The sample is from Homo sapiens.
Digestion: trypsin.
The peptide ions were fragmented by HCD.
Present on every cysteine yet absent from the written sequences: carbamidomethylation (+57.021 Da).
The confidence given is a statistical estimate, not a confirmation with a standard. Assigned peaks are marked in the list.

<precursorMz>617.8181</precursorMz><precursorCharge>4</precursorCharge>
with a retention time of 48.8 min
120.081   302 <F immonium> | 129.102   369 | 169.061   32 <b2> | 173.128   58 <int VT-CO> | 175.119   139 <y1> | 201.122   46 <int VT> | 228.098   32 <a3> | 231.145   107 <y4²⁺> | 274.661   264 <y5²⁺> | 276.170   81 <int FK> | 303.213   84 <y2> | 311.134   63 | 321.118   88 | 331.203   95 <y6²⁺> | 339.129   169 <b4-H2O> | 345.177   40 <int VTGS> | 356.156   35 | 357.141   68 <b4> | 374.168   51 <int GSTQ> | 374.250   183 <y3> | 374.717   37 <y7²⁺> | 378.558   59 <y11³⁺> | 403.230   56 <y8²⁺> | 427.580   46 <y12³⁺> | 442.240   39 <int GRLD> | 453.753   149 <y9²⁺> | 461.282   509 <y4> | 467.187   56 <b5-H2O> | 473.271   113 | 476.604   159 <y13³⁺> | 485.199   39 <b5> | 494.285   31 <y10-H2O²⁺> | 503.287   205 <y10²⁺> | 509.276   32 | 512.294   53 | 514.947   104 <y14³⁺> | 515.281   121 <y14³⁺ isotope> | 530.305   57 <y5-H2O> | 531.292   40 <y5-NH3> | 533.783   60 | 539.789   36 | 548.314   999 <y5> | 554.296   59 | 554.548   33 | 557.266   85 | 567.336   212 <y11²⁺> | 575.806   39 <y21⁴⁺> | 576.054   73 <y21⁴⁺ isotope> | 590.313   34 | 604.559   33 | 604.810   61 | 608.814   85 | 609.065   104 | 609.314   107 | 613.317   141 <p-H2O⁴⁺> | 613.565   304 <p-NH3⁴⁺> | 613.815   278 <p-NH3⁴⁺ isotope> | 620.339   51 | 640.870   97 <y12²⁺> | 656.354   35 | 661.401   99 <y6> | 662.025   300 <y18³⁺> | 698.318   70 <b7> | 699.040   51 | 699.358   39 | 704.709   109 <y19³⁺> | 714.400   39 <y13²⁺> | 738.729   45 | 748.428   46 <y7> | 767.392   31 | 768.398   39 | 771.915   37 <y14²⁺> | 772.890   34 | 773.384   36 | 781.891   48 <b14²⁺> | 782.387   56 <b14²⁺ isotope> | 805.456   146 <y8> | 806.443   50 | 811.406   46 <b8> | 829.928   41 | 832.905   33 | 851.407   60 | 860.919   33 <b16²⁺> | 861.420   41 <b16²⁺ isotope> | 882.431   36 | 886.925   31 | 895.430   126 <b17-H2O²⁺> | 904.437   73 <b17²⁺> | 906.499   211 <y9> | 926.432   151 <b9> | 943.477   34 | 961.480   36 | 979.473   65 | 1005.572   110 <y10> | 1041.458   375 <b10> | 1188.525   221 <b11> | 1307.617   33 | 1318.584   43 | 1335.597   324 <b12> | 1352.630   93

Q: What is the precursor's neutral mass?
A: 2467.243 Da, calculated as (m/z − 1.00728) × 4.

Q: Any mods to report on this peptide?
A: Yes, modified as follows: cyclisation to pyroglutamate on the N-terminus.

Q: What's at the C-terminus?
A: It is arginine (R).

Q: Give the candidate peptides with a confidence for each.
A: [-17.0265]-QGSTQGRLDDFFKVTGSLSSAKR, 99%